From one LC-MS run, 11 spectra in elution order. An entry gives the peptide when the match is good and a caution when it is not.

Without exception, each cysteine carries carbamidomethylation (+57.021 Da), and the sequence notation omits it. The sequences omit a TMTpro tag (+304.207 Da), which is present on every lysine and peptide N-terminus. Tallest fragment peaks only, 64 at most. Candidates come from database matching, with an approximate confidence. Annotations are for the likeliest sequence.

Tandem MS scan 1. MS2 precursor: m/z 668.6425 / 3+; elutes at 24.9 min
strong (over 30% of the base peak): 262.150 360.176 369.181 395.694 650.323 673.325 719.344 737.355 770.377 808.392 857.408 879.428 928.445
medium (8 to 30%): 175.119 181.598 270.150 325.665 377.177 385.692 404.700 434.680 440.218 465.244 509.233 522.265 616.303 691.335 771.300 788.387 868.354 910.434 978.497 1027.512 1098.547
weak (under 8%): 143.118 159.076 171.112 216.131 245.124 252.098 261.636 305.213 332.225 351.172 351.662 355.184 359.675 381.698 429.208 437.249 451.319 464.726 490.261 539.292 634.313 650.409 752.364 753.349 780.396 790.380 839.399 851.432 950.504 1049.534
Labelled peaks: y(1) +R at 175.12, y(2) +S at 262.15, y(3) +D at 377.18, y(4) +I at 490.26, y(7) +GGS[+79.9663] at 771.30, y(8) +P at 868.35, y(8)++ at 434.68, b(1) +C at 465.24, b(2) +G at 522.27, b(3) +Q at 650.32, b(4) +S at 737.36, b(5) +A at 808.39, b(6) +A at 879.43, b(7) +V at 978.50, b(8) +A at 1049.53, y(2)-NH3 at 245.12, y(6)-H3PO4 at 616.30, y(7)-H3PO4 at 673.33, y(8)-H3PO4 at 770.38, y(8)-H3PO4++ at 385.69, y(9)-H3PO4 at 857.41, y(9)-H3PO4++ at 429.21, y(10)-H3PO4 at 928.45, y(10)-H3PO4++ at 464.73, y(11)-H3PO4 at 1027.51, y(12)-H3PO4 at 1098.55, b(4)-H2O at 719.34, b(5)-H2O at 790.38, a(1) at 437.25, a(5) at 780.40, a(6) at 851.43, a(7) at 950.50, int. AV-CO at 143.12, int. SA at 159.08, int. AV at 171.11, cleaved tag at 305.21
Best match: CGQSAAVASPGGS[+79.9663]IDSR - confident, 98%
Modifications: phosphorylation on S13; Share of listed intensity explained: 63%

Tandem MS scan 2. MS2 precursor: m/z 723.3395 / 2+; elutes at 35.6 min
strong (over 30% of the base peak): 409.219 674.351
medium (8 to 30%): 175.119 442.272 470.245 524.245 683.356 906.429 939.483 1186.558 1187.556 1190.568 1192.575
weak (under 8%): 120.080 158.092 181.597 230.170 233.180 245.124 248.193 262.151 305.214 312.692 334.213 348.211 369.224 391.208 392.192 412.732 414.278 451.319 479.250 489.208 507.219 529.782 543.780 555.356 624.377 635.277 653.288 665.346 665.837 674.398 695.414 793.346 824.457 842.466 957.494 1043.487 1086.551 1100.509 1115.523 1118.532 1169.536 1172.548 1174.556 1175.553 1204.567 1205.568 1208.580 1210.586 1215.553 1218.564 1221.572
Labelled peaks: y(1) +R at 175.12, y(2) +S at 262.15, y(3) +F at 409.22, y(4) +D at 524.25, y(5) +E at 653.29, b(1) +H at 442.27, b(2) +L at 555.36, y(1)-NH3 at 158.09, y(2)-NH3 at 245.12, y(3)-H2O at 391.21, y(3)-NH3 at 392.19, y(4)-NH3 at 507.22, y(5)-H2O at 635.28, y(7)-H3PO4 at 793.35, y(8)-H3PO4 at 906.43, b(3)-H3PO4 at 624.38, b(4)-H3PO4 at 695.41, b(4)-H3PO4++ at 348.21, b(5)-H3PO4 at 824.46, b(5)-H3PO4++ at 412.73, b(6)-H3PO4 at 939.48, b(6)-H3PO4++ at 470.25, b(7)-H3PO4 at 1086.55, b(7)-H3PO4++ at 543.78, a(1) at 414.28, parent-H3PO4++ at 674.35, Imm-F at 120.08, cleaved tag at 305.21
Best match: HLS[+79.9663]AEDFSR - confident, 99%
Modifications: phosphorylation on S3; Share of listed intensity explained: 56%

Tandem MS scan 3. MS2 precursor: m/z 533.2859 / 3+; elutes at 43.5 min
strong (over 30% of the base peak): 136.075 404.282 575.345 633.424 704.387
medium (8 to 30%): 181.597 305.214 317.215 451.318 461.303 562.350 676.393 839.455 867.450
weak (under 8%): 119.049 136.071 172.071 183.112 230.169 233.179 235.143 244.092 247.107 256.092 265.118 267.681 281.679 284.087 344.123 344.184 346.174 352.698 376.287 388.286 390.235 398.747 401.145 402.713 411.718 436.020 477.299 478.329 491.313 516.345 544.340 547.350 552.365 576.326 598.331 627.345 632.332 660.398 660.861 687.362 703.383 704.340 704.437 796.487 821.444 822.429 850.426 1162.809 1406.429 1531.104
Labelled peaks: y(1) +K at 451.32, y(2) +T[+79.9663] at 632.33, b(1) +V at 404.28, b(2) +G at 461.30, b(3) +N at 575.35, b(4) +E at 704.39, b(5) +Y at 867.45, y(2)-H3PO4++ at 267.68, y(3)-H3PO4 at 633.42, y(3)-H3PO4++ at 317.22, y(4)-H3PO4 at 796.49, y(4)-H3PO4++ at 398.75, b(4)-NH3 at 687.36, b(5)-NH3 at 850.43, a(1) at 376.29, a(3) at 547.35, a(4) at 676.39, a(5) at 839.46, int. GN at 172.07, int. NE at 244.09, Imm-Y at 136.08, cleaved tag at 305.21
Best match: VGNEYVT[+79.9663]K - confident, 99%
Modifications: phosphorylation on T7; Share of listed intensity explained: 76%

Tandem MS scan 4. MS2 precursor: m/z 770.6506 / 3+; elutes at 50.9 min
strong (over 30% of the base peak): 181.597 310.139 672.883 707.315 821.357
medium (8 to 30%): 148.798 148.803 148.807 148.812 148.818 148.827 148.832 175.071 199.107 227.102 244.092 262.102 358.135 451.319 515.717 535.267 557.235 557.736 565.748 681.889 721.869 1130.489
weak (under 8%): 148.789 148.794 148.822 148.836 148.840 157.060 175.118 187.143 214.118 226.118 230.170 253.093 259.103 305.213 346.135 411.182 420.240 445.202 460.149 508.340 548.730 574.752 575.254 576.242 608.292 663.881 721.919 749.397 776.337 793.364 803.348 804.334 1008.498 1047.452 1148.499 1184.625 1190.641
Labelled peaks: b(1) +D at 420.24, b(2) +D at 535.27, b(4) +GD at 707.32, b(5) +N at 821.36, b(7) +PE at 1047.45, b(8) +T at 1148.50, y(2)-H3PO4 at 175.07, y(3)-H3PO4 at 262.10, b(5)-H2O at 803.35, b(5)-NH3 at 804.33, b(8)-H2O at 1130.49, a(5) at 793.36, int. SGN at 259.10, int. SSGN at 346.14, cleaved tag at 305.21
Best match: DDGDNPETIMSSGNVNSS[+79.9663]S - tentative, 40%; or DDGDNPETIMSSGNVNS[+79.9663]SS - doubtful, 20%; or DDGDNPETIMS[+79.9663]SGNVNSSS - doubtful, 10%; or DDGDNPETIMSS[+79.9663]GNVNSSS - doubtful, 10%
The fragments leave the site open.

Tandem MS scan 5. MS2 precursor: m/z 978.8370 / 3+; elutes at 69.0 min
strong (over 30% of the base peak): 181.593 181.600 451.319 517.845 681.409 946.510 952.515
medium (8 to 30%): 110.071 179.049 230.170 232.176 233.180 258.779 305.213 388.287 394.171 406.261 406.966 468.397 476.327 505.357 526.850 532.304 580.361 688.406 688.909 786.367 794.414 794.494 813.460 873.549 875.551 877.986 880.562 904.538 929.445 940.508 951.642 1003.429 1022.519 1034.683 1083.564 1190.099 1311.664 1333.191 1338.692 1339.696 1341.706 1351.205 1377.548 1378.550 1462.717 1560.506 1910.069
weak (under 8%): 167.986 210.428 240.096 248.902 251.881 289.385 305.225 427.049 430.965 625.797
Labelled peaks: y(1) +K at 451.32, y(2) +E at 580.36, y(3) +T at 681.41, y(4) +I at 794.49, y(6) +CE at 1083.56, b(1) +T at 406.26, b(3) +IK at 951.64, b(3)++ at 476.33, b(9)++ at 794.41, b(4)-H3PO4 at 1034.68, b(4)-H3PO4++ at 517.85, b(7)-H3PO4++ at 688.41, cleaved tag at 305.21, b(7)-H3PO4++ isotope at 688.91
Best match: TIKT[+79.9663]PEDGGYTCEITEK - confident, 99%
Modifications: phosphorylation on T4; Share of listed intensity explained: 33%

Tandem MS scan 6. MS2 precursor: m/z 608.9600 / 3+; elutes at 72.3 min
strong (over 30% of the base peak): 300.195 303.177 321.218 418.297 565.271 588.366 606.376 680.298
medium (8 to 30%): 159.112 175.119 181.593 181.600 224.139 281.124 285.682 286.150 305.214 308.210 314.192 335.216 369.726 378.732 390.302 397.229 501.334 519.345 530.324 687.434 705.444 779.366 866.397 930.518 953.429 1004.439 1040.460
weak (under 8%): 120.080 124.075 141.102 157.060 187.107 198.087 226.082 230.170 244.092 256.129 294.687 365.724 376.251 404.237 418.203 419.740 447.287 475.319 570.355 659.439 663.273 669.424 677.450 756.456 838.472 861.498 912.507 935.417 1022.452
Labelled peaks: y(1) +R at 175.12, y(2) +Q at 303.18, y(3) +D at 418.20, y(4) +F at 565.27, y(5) +D at 680.30, y(6) +V at 779.37, y(7) +S at 866.40, y(8) +S at 953.43, b(1) +L at 418.30, b(2) +T at 519.35, b(3) +S at 606.38, b(4) +V at 705.44, y(2)-NH3 at 286.15, y(5)-NH3 at 663.27, y(8)-H2O at 935.42, y(9)-H3PO4 at 1022.45, b(2)-H2O at 501.33, b(3)-H2O at 588.37, b(4)-H2O at 687.43, b(6)-H3PO4 at 861.50, a(1) at 390.30, a(4) at 677.45, int. SV-CO at 159.11, int. SV at 187.11, int. DQ at 244.09, Imm-F at 120.08, cleaved tag at 305.21
Best match: LTSVS[+79.9663]SSVDFDQR - fairly confident, 85%; or LTSVSS[+79.9663]SVDFDQR - doubtful, 5%; or LTS[+79.9663]VSSSVDFDQR - doubtful, 5%
The fragments leave the site open.
Modifications: phosphorylation on S5; Share of listed intensity explained: 59%

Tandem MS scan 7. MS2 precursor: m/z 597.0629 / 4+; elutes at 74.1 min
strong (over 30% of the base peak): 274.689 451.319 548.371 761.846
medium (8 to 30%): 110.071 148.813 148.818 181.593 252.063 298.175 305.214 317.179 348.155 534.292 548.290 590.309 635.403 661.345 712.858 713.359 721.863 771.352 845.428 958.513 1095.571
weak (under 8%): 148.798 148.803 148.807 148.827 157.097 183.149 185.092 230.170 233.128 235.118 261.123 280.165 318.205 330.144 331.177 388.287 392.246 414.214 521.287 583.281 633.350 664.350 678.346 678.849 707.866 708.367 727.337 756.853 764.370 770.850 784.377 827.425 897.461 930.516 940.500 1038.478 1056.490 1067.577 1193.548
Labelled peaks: y(1) +K at 451.32, y(2) +P at 548.37, y(2)++ at 274.69, y(3) +S at 635.40, y(3)++ at 318.21, b(1) +S at 392.25, b(2) +E at 521.29, b(7) at 1056.49, b(8) +H at 1193.55, b(10)++ +PY at 727.34, b(11)++ +S at 770.85, b(3)-H3PO4 at 590.31, b(4)-H3PO4 at 661.35, b(6)-H3PO4 at 845.43, b(7)-H3PO4 at 958.51, b(7)-H2O at 1038.48, b(8)-H3PO4 at 1095.57, b(8)-H3PO4++ at 548.29, b(10)-H3PO4++ at 678.35, b(11)-H3PO4++ at 721.86, b(11)-H2O++ at 761.85, int. PS-CO at 157.10, int. PS at 185.09, int. PY-CO at 233.13, int. HP at 235.12, int. PY at 261.12, int. PSL-H2O at 280.17, int. PSL at 298.18, int. PYS-H2O at 330.14, int. PYS at 348.16, Imm-H at 110.07, cleaved tag at 305.21, b(10)-H3PO4++ isotope at 678.85, b(11)++ isotope at 771.35
Best match: SES[+79.9663]APSLHPYSPLSPK - confident, 98%
Modifications: phosphorylation on S3; Share of listed intensity explained: 70%

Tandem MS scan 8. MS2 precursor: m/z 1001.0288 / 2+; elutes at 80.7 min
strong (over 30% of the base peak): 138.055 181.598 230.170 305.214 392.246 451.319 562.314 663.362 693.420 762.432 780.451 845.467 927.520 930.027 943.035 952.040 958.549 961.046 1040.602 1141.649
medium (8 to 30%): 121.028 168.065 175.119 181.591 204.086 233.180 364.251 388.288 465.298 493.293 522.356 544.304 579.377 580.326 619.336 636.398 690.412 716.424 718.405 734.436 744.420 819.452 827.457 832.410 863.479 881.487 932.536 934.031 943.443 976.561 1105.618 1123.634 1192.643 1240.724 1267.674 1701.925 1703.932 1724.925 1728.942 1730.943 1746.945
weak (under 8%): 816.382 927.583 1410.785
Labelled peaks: y(1) +K at 451.32, y(2) +A at 522.36, y(3) +G at 579.38, y(4) +G at 636.40, y(5) +G at 693.42, y(6) +S at 780.45, y(7) +F at 927.52, y(8) +L at 1040.60, y(9) +T at 1141.65, y(10) +V at 1240.72, b(1) +S at 392.25, b(2) +T at 493.29, y(12)-H3PO4 at 1410.79, b(3)-H3PO4 at 562.31, b(4)-H3PO4 at 663.36, b(5)-H3PO4 at 762.43, b(6)-H3PO4 at 863.48, b(6)-H2O at 943.44, b(7)-H3PO4 at 976.56, b(8)-H3PO4 at 1123.63, b(10)-H3PO4 at 1267.67, a(1) at 364.25, a(2) at 465.30, parent-H3PO4++ at 952.04, cleaved tag at 305.21
Best match: STS[+79.9663]TVTLFSGGGAK - fairly confident, 85%; or STST[+79.9663]VTLFSGGGAK - doubtful, 15%
The fragments leave the site open.
Modifications: phosphorylation on S3; Share of listed intensity explained: 55%

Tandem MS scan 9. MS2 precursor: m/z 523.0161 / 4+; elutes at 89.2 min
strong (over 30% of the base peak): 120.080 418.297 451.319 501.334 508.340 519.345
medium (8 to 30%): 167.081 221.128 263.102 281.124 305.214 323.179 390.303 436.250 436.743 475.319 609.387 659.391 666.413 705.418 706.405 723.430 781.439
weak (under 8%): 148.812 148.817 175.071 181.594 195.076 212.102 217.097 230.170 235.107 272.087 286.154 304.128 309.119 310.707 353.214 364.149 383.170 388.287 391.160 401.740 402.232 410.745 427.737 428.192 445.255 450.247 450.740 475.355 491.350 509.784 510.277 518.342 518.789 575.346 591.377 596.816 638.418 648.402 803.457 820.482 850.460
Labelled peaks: y(1) +K at 451.32, y(2) +G at 508.34, y(3) +T at 609.39, y(4) +N at 723.43, y(5) +P at 820.48, y(5)++ at 410.75, b(1) +L at 418.30, b(2) +T at 519.35, b(3) +F at 666.41, b(4) +D at 781.44, y(3)-H2O at 591.38, y(4)-H2O at 705.42, y(4)-NH3 at 706.41, y(4)-H2O++ at 353.21, y(5)-NH3 at 803.46, y(5)-H2O++ at 401.74, y(5)-NH3++ at 402.23, y(6)-H3PO4++ at 445.26, y(7)-H3PO4++ at 518.79, b(2)-H2O at 501.33, b(3)-H2O at 648.40, b(5)-H2O at 850.46, a(1) at 390.30, a(2) at 491.35, a(3) at 638.42, int. SS at 175.07, int. PN at 212.10, int. SF-H2O at 217.10, int. SF at 235.11, int. FD at 263.10, int. TFD at 364.15, Imm-F at 120.08, cleaved tag at 305.21
Best match: LTFDSSFS[+79.9663]PNTGK - fairly confident, 95%
Modifications: phosphorylation on S8; Share of listed intensity explained: 76%

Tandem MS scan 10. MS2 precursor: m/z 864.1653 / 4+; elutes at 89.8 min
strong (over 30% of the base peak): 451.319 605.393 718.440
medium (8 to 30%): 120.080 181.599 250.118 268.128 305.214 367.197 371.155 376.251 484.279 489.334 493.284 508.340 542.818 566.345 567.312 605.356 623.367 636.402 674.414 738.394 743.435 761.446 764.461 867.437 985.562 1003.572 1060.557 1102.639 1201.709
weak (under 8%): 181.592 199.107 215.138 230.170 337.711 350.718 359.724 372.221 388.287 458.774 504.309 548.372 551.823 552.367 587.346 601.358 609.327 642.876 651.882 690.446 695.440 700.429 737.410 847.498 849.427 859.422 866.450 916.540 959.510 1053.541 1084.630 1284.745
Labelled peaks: y(1) +K at 451.32, y(2) +D at 566.35, y(3) +G at 623.37, y(4) +N at 737.41, y(5) +E at 866.45, b(1) +A at 376.25, b(2) +L at 489.33, b(3) +F at 636.40, b(4) +Q at 764.46, y(3)-H2O at 605.36, y(5)-NH3 at 849.43, b(5)-H3PO4 at 847.50, int. PSAD at 371.16, Imm-F at 120.08, cleaved tag at 305.21
Best match: ALFQT[+79.9663]PSADVEEANVSETGASVENGDK - leaning, 80%; or ALFQTPS[+79.9663]ADVEEANVSETGASVENGDK - doubtful, 5%
The fragments leave the site open.

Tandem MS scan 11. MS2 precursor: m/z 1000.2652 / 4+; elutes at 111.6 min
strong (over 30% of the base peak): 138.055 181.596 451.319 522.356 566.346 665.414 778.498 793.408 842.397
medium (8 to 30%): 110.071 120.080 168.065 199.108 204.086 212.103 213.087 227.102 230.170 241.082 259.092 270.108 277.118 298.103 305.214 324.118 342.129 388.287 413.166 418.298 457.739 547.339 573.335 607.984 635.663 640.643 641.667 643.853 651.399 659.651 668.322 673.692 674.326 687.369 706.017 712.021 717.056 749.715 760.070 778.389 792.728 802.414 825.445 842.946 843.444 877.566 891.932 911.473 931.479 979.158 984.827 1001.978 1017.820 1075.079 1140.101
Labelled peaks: y(1) +K at 451.32, y(2) +D at 566.35, y(3) +V at 665.41, y(4) +L at 778.50, y(5) +V at 877.57, b(5) at 778.39, b(13)++ at 842.40, b(14)++ +V at 891.93, b(15)+++ +H at 640.64, b(16)+++ +T at 674.33, b(17)+++ +L at 712.02, b(18)+++ +L at 749.72, b(19)+++ +E at 792.73, b(10)-H3PO4++ at 643.85, b(11)-H3PO4++ at 687.37, b(13)-H3PO4++ at 793.41, b(14)-H3PO4++ at 842.95, b(15)-H3PO4++ at 911.47, b(16)-H2O++ at 1001.98, b(18)-H3PO4++ at 1075.08, int. PD at 213.09, int. EE-H2O at 241.08, int. EE at 259.09, Imm-H at 110.07, cleaved tag at 305.21, b(14)-H3PO4++ isotope at 843.44
Best match: GEATDLLRGS[+79.9663]SPDVHTLLEITEESDAVLVDK - tentative, 60%; or GEATDLLRGSS[+79.9663]PDVHTLLEITEESDAVLVDK - doubtful, 30%; or GEAT[+79.9663]DLLRGSSPDVHTLLEITEESDAVLVDK - doubtful, 5%
The fragments leave the site open.

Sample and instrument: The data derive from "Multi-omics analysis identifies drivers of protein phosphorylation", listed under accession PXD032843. The sample was prepared from Mus musculus. The study asks which genetic factors drive protein phosphorylation across genetically diverse mice. Heart, kidney and liver from one male and one female mouse of each of 58 Collaborative Cross strains were profiled for proteins, phosphopeptides and transcripts. Phosphorylation QTL were mapped and mediation analysis identified kinases and other regulators. Each run is a TMT multiplex of many mice. The proteins had been digested by trypsin. The data were collected using HCD fragmentation.